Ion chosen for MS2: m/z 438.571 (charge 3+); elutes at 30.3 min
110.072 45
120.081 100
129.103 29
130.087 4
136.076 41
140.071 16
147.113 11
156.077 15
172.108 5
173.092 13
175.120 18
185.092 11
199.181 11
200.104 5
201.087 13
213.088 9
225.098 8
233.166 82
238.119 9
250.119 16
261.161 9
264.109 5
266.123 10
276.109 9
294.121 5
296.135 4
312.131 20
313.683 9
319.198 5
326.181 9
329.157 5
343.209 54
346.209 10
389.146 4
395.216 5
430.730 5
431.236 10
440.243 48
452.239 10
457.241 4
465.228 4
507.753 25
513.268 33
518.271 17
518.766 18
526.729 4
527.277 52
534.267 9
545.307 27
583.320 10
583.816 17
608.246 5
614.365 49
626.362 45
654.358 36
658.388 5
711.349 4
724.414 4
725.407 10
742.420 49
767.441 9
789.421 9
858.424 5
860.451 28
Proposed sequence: FISSHQTGIPAR (firm, 99%)
PTMs: none
Elemental formula: C58H92N18O17
Monoisotopic mass: 1312.6888 Da
Intensity explained: 54%
Backbone bonds with an ion: 8 of 11
Source protein: Ciliary neurotrophic factor (CNTF, P26441)
Position in protein: 178-189
Organism: Homo sapiens
Stretches of unproven order: T7-G8, P10-A11
Interpreted peaks: {"imm. H": 110.072, "imm. F": 120.081, "y3++": 172.108, "y1+": 175.120, "int SH": 225.098, "a2+": 233.166, "b2+": 261.161, "int SSH-H2O": 294.121, "int SSH": 312.131, "y3-NH3+": 326.181, "y3+": 343.209, "y8-H2O++": 431.236, "y8++": 440.243, "y10-H2O++": 518.271, "y10-NH3++": 518.766, "y10++": 527.277, "y11++": 583.816, "y6+": 614.365, "y7-H2O+": 724.414, "y7-NH3+": 725.407, "y7+": 742.420, "b8+": 858.424}

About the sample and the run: The sample under study is from Homo sapiens. Digest: trypsin. Method used for fragmentation: HCD.